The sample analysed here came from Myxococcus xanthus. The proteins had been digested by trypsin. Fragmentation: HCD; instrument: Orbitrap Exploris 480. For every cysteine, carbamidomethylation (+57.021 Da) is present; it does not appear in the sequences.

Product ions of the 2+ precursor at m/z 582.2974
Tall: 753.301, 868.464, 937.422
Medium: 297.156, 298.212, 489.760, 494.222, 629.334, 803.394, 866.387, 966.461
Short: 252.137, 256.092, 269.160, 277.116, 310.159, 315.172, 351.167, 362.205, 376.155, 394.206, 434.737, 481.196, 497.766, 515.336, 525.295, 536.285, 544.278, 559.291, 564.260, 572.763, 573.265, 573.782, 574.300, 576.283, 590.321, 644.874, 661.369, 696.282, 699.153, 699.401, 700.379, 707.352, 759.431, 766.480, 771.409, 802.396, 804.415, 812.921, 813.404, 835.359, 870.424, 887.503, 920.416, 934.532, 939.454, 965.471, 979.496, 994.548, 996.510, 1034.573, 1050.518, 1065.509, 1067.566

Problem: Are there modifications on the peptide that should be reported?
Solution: No modifications to list.

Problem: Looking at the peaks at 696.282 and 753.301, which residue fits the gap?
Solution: The observed gap, 57.019, agrees with the residue mass of glycine (G), 57.021.

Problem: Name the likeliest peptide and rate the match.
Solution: IIAIGSDGMMR 0.99

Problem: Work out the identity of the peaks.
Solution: 494.222 -> y(4); 696.282 -> y(6); 753.301 -> y(7); 866.387 -> y(8); 937.422 -> y(9); 1050.518 -> y(10); 298.212 -> b(3); 573.782 -> p-NH3²⁺

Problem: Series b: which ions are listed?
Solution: b3.

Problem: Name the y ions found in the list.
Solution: y4, y6, y7, y8, y9 and y10.

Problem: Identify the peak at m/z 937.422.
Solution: m/z 937.422 is identified as y(9), representing the last 9 residues (AIGSDGMMR), charge 1+.

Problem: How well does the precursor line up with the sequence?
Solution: The calculated m/z is 582.2992, so the error is -3.1 ppm.